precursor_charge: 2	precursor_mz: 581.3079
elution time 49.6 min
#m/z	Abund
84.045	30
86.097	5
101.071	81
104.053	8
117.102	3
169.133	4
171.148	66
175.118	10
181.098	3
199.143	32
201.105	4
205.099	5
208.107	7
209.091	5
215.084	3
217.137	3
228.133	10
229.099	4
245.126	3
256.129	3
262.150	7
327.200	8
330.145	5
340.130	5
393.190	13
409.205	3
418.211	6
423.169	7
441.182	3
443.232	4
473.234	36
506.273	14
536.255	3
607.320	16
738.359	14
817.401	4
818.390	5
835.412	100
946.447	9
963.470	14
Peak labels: 84.045 Imm-Q-NH3, 86.097 Imm-L/I, 101.071 Imm-Q, 104.053 Imm-M, 171.148 a2, 175.118 y1, 199.143 b2, 201.105 internal PM-CO, 228.133 internal VQ, 229.099 internal PM, 245.126 y2-NH3, 262.150 y2, 327.200 b3, 330.145 internal PMT, 393.190 y3, 409.205 y7-H2O^2, 418.211 y7^2, 443.232 internal PMTL, 473.234 y8-H2O^2, 506.273 y4, 607.320 y5, 738.359 y6, 817.401 y7-H2O, 818.390 y7-NH3, 835.412 y7, 946.447 y8-NH3, 963.470 y8
Sequences that fit:
1. VVQPMTLMSR | 0.99
Elemental formula: C49H88N14O14S2 | Precursor error: -2.9 ppm | Share of listed intensity explained: 91% | Source protein: N-acetyltransferase domain-containing protein (NITMOv2_1961, A0A0K2GBQ2) | Species: Nitrospira moscoviensis | Precursor neutral mass: 1160.601 Da | Residues the ladder does not order: none

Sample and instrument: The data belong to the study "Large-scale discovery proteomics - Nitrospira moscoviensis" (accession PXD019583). Species sampled: Nitrospira moscoviensis. The sample: run type: fraction series; strain: M-1; genome: NZ_CP011801.1; material: cells; medium: NOB mineral salts medium with nitrite; setting: membrane bioreactor, steady state; extract: soluble protein fraction, high pH reversed-phase fractionated; fraction: high pH fraction 7. Protease for the digest: trypsin. The mass spectrometer was Q Exactive.